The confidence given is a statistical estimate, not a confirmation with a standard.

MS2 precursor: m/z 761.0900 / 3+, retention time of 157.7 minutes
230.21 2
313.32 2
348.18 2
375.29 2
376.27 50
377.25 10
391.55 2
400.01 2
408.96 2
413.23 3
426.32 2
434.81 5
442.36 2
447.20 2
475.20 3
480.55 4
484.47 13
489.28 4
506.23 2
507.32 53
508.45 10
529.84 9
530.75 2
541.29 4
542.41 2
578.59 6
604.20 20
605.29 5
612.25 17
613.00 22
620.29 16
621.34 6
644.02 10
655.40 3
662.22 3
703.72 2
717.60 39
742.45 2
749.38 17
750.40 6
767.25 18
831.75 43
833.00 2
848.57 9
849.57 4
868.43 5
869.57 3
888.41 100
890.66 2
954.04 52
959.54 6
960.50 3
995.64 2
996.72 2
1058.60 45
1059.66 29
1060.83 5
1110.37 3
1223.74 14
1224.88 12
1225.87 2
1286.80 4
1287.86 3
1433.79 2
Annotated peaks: y1 +K(+229.16) at 376.27 | y2 +M at 507.32 | y3 +L at 620.29 | y4 +E at 749.38 | y4(2+) at 375.29 | y5 +V at 848.57 | y6 +F at 995.64 | y8 +PM at 1223.74 | y8(2+) at 612.25 | y9(2+) +V at 662.22 | b2 +(+229.16)-IV at 442.36 | b3 +V at 541.29 | b4 +N at 655.40 | b5 +S at 742.45 | b7 +GC(+57.02) at 959.54 | b8 +V at 1058.60 | b8(2+) at 529.84 | b9(2+) +P at 578.59 | b10 +M at 1286.80 | b10(2+) at 644.02 | b11 +F at 1433.79 | b11(2+) at 717.60 | b12(2+) +V at 767.25 | b13(2+) +E at 831.75 | b14(2+) +L at 888.41 | y1 isotope at 377.25 | y2 isotope at 508.45 | b3 isotope at 542.41 | y3 isotope at 621.34 | y4 isotope at 750.40 | y5 isotope at 849.57 | b7 isotope at 960.50 | y6 isotope at 996.72 | b8 isotope at 1059.66 | y8 isotope at 1224.88 | b10 isotope at 1287.86
Putative IDs:
  (+229.16)-IVVNSGC(+57.02)VPMFVELMK(+229.16) [high]
Formula: C97[13C]8H175N21[15N]2O26S3
Calculated monoisotopic mass: 2280.2450 Da
Mass error: +1.4 ppm
Share of listed intensity explained: 77%
Bonds covered: 13 of 15
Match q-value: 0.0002
Protein: Importin subunit alpha (PAPYR_148, A0ABQ8UV00)
Position in protein: 157-172
Species: Paratrimastix pyriformis
Order not shown by the fragments: I1-V2, G6-C7

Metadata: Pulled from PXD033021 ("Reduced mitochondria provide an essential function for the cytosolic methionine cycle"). The analysed material came from Paratrimastix pyriformis. The sample: material: cells; tmt channels: differential centrifugation subcellular fractions (LOPIT). Proteins were cut into peptides with trypsin. Precursors were fragmented using CID; instrument: Orbitrap Fusion. Fragment m/z values are accurate only to about 0.5.